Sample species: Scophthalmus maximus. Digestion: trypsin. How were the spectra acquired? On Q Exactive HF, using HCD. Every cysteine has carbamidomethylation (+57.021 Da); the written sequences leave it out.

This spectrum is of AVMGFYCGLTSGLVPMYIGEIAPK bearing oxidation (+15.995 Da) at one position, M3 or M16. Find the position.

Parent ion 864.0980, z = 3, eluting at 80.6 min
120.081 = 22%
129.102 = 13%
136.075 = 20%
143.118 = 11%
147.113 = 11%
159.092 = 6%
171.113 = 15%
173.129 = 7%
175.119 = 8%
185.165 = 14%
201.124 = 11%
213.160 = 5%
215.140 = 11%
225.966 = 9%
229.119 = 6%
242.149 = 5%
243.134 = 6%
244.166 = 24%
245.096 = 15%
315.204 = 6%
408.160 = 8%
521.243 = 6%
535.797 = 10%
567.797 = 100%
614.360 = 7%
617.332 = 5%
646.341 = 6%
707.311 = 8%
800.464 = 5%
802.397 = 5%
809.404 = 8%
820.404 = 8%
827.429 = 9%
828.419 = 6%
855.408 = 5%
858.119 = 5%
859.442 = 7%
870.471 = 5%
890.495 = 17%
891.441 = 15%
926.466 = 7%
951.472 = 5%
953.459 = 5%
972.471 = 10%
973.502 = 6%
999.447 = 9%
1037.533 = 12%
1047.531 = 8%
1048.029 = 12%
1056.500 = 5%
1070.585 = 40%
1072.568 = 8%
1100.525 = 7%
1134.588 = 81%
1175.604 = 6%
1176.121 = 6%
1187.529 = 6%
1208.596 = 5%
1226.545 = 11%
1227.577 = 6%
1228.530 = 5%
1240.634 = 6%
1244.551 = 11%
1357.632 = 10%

Site: M16. Peptide: AVMGFYCGLTSGLVPM(ox)YIGEIAPK. Agreement with y10++ at 567.797, y9 at 1037.533 and y10 at 1134.588 is found for M16 but not for M3.

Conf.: 99%
Peak identities: 147.113 = y1 +K | 244.166 = y2 +P | 315.204 = y3 +A | 614.360 = y6 +GEI | 890.495 = y8 +YI | 1037.533 = y9 +M(ox) | 1134.588 = y10 +P | 567.797 = y10++ | 617.332 = y11++ +V | 171.113 = b2 +AV | 999.447 = b9 | 1187.529 = b11 +TS | 1244.551 = b12 +G | 1357.632 = b13 +L | 129.102 = y1-H2O | 1070.585 = y10-CH4SO | 535.797 = y10-CH4SO++ | 1226.545 = b12-H2O | 143.118 = a2 | 185.165 = internal LV-CO | 213.160 = internal LV | 215.140 = internal LT | 243.134 = internal EI | 245.096 = internal PM(ox) | 408.160 = internal PM(ox)Y | 521.243 = internal PM(ox)YI | 707.311 = internal PM(ox)YIGE | 120.081 = F immonium | 136.075 = Y immonium